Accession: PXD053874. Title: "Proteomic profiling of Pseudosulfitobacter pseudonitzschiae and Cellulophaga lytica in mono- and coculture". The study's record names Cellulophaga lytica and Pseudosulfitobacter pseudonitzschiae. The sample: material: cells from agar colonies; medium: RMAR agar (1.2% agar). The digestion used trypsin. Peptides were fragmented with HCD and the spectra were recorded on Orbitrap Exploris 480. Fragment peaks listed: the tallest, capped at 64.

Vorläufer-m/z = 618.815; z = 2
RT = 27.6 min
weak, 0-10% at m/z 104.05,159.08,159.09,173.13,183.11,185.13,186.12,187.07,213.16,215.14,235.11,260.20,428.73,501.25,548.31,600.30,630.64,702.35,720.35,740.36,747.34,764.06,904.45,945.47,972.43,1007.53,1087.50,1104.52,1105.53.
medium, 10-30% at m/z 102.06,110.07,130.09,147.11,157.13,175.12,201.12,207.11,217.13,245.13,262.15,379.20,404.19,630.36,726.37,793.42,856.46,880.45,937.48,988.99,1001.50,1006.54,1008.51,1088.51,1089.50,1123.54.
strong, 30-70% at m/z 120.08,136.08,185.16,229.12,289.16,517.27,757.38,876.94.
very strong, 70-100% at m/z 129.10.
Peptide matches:
- TDILNYVENR (55%)
- YAPFPEEINR picked at isotope +1 (10%)
More than one sequence is compatible with the scan.
Assigned peaks, taking the likeliest candidate:
102.06,E immonium
136.08,Y immonium
175.12,y1
289.16,y2
517.27,y4
702.35,b6-H2O
720.35,b6